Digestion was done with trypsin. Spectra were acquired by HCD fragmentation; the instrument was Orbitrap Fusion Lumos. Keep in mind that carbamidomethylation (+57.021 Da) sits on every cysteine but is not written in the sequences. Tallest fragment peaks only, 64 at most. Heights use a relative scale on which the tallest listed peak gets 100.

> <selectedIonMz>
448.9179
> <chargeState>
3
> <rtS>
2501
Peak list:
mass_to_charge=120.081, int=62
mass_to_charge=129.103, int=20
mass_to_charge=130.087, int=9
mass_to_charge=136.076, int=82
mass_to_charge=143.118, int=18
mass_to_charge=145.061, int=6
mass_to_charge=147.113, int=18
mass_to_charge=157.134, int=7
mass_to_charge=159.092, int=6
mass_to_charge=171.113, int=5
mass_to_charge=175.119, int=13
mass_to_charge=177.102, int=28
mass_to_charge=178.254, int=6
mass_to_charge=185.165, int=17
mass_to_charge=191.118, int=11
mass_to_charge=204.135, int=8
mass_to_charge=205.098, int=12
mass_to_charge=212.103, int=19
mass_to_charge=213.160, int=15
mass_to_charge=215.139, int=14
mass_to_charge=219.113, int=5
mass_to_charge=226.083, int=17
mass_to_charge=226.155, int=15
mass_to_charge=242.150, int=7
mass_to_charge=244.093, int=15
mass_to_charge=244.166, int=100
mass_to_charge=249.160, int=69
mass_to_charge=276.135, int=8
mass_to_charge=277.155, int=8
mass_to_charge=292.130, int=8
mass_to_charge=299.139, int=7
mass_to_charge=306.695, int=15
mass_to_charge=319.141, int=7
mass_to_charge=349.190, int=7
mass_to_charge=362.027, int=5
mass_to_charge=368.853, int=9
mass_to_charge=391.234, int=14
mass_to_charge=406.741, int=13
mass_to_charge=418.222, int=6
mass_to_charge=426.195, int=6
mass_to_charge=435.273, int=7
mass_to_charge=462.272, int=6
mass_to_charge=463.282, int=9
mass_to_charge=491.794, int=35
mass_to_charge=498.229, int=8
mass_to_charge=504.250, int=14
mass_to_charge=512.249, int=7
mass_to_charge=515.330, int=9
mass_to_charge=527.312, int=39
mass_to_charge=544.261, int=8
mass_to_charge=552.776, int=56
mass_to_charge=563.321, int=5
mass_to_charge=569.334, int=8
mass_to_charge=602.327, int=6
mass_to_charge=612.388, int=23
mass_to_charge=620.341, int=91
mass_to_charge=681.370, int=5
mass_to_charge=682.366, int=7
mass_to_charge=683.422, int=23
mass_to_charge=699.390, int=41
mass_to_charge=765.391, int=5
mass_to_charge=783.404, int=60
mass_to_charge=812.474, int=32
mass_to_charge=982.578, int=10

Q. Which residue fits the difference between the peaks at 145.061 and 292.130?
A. The distance between the peaks is 147.069, which fits the residue mass of phenylalanine (F), 147.068.

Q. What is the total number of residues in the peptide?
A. 14 amino acid residues.

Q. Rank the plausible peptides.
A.
* SGFAGLIGRPNAGK	high, 99%

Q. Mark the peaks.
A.
* 147.113 = y1
* 204.135 = y2
* 699.390 = y7
* 812.474 = y8
* 406.741 = y8++
* 463.282 = y9++
* 982.578 = y10
* 491.794 = y10++
* 527.312 = y11++
* 145.061 = b2
* 292.130 = b3
* 129.103 = y1-H2O
* 130.087 = y1-NH3
* 682.366 = y7-NH3
* 242.150 = int(AGL)
* 276.135 = int(GFA)
* 120.081 = immonium F
Looks chimeric with: IYGTAFPK (2+), giving y2 244.166, b2 277.155, y3 391.234, y4 462.272, y5 563.321, y6 620.341, y7 783.404